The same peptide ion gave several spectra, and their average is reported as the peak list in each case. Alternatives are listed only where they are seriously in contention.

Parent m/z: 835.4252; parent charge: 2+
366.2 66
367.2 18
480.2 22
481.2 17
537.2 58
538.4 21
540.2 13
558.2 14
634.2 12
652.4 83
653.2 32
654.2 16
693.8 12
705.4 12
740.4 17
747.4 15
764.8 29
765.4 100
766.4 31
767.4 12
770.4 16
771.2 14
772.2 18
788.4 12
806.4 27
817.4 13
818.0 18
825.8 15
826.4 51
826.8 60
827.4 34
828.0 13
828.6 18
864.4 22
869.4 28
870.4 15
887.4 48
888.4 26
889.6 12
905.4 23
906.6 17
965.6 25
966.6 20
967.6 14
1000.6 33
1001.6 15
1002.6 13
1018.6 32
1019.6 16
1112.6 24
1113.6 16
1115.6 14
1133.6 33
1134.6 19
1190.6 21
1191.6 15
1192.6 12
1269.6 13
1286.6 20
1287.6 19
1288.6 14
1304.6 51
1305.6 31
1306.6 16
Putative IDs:
- SLEDIFTVLDGNPIH, high, 99%
Share of listed intensity explained: 65%; Backbone bonds with an ion: 8 of 14; Protein match: Carnitine O-palmitoyltransferase 2, mitochondrial (cpt2, Q5U3U3); Species: Danio rerio; Order not shown by the fragments: S1-I5, P13-H15
Fragment ions:
366.2  y3
480.2  y4
537.2  y5
652.4  y6
765.4  y7
864.4  y8
965.6  y9
1112.6  y10
558.2  b5
705.4  b6
806.4  b7
905.4  b8
1018.6  b9
1133.6  b10
1190.6  b11
1304.6  b12
747.4  y7-H2O
540.2  b5-H2O
788.4  b7-H2O
887.4  b8-H2O
1000.6  b9-H2O
1115.6  b10-H2O
1286.6  b12-H2O
826.8  precursor-H2O++
367.2  y3 isotope
766.4  y7 isotope
888.4  b8-H2O isotope
906.6  b8 isotope
1001.6  b9-H2O isotope
1019.6  b9 isotope
1113.6  y10 isotope
1134.6  b10 isotope
1191.6  b11 isotope
1305.6  b12 isotope

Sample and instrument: The biological source of the sample is Danio rerio. Fragment ions were generated by CID. MS2 resolution: low (0.5 m/z tolerance).